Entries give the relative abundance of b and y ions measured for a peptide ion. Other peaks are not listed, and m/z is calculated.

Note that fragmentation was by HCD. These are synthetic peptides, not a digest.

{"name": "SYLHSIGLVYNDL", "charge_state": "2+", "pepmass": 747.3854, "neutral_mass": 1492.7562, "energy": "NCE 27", "mzs": [132.1019, 247.1288, 251.1026, 361.1718, 436.2372, 485.7715, 501.2456, 524.2351, 588.2776, 623.3035, 681.8381, 701.3617, 758.3832, 871.4672, 970.5356, 1130.5841, 1133.5990, 1247.6418, 1362.6688], "intensities": [14, 23, 4, 15, 4, 4, 11, 19, 12, 6, 19, 16, 23, 62, 100, 5, 26, 12, 8], "annotation": ["y1", "y2", "b2", "y3", "b8++", "b9++", "b4", "y4", "b5", "y5", "b12++", "b6", "b7", "b8", "b9", "y10", "b10", "b11", "b12"]}

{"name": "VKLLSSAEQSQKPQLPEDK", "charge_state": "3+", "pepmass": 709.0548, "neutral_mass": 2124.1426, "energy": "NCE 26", "mzs": [147.1128, 228.1707, 262.1397, 271.1891, 341.2547, 413.7189, 454.3388, 477.7664, 488.2351, 541.3708, 585.3117, 601.3192, 628.4028, 649.3409, 650.3670, 699.4399, 713.8622, 729.3777, 749.3808, 762.9227, 792.8969, 819.4647, 826.4305, 828.4825, 836.4128, 892.9549, 932.5124, 949.4969, 954.5255, 956.5411, 990.0258, 1013.5444, 1043.5731, 1082.5841, 1169.6161, 1171.6317, 1297.6747, 1299.7267, 1426.7173, 1497.7544], "intensities": [3, 24, 7, 1, 11, 2, 6, 2, 18, 2, 2, 3, 1, 3, 2, 1, 3, 2, 5, 1, 11, 5, 19, 1, 46, 45, 5, 100, 3, 2, 2, 2, 1, 1, 3, 3, 2, 1, 1, 1], "annotation": ["y1", "b2", "y2", "b5++", "b3", "y7++", "b4", "y8++", "y4", "b5", "y10++", "y5", "b6", "y11++", "b12++", "b7", "y12++", "y6", "y13++", "b14++", "y14++", "b15++", "y7", "b8", "y15++", "y16++", "b17++", "y17++", "y8", "b9", "b18++", "y18++", "b10", "y9", "y10", "b11", "y11", "b12", "y12", "y13"]}

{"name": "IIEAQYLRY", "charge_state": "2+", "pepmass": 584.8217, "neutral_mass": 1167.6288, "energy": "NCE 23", "mzs": [182.0812, 227.1754, 338.1823, 356.2180, 371.6978, 427.2551, 451.2664, 471.7376, 494.2847, 528.2797, 555.3137, 614.3297, 718.3770, 742.3882, 813.4254, 831.4611, 942.4680, 987.5622, 1055.5520], "intensities": [6, 39, 8, 11, 1, 4, 6, 4, 7, 5, 3, 13, 2, 16, 28, 1, 100, 2, 10], "annotation": ["y1", "b2", "y2", "b3", "y5++", "b4", "y3", "y7++", "b8++", "y8++", "b5", "y4", "b6", "y5", "y6", "b7", "y7", "b8", "y8"]}

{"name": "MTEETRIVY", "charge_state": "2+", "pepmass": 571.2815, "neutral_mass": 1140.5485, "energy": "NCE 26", "mzs": [182.0812, 233.0954, 281.1496, 362.1380, 374.6683, 431.2104, 480.7446, 491.1806, 505.7613, 550.3348, 651.3824, 748.3294, 780.4250, 861.4135, 909.4677, 960.4819, 1010.5153], "intensities": [40, 32, 13, 4, 10, 25, 12, 3, 6, 4, 20, 13, 35, 41, 100, 37, 54], "annotation": ["y1", "b2", "y2", "b3", "b6++", "b7++", "b8++", "b4", "y8++", "y4", "y5", "b6", "y6", "b7", "y7", "b8", "y8"]}

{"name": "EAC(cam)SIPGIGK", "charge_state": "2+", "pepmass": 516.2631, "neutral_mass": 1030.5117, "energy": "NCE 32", "mzs": [147.1128, 201.0870, 204.1343, 236.1499, 317.2183, 361.1176, 374.2398, 416.2233, 448.1497, 451.7419, 471.2926, 561.2337, 584.3766, 671.4086, 831.4393, 902.4764], "intensities": [2, 4, 15, 1, 4, 3, 7, 6, 1, 1, 100, 1, 10, 18, 8, 1], "annotation": ["y1", "b2", "y2", "y5++", "y3", "b3", "y4", "y8++", "b4", "y9++", "y5", "b5", "y6", "y7", "y8", "y9"]}